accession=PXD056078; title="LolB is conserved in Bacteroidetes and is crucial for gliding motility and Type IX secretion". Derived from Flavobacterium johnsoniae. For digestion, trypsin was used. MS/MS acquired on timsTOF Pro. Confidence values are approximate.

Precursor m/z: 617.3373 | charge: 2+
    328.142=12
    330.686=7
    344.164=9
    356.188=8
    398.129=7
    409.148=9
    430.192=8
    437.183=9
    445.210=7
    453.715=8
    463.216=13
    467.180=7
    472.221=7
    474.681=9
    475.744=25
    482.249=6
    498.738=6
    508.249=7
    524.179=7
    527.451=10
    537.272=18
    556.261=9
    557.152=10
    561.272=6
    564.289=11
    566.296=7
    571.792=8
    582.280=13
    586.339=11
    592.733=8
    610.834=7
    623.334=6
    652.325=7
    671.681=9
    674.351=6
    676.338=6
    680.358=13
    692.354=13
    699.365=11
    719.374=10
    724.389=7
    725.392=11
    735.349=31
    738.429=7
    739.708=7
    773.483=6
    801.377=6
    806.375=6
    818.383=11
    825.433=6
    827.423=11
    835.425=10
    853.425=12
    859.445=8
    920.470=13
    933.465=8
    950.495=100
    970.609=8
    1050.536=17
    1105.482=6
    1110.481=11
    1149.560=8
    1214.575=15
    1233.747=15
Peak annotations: 623.334: y5; 724.389: y6; 853.425: y7; 950.495: y8; 475.744: y8^2; 835.425: y7-H2O; 933.465: y8-NH3
Suggested sequence: ALVPETDFLTK
Posterior probability: 90%
Molecular formula: C57H92N12O18
Matched intensity: 24%
Bond coverage: 4 of 10
Protein: Histidyl-tRNA synthetase (Fjoh_3479, A5FE74)
Residues: 90-100
Species: Flavobacterium johnsoniae
Residues the ladder does not order: A1-V3, D7-K11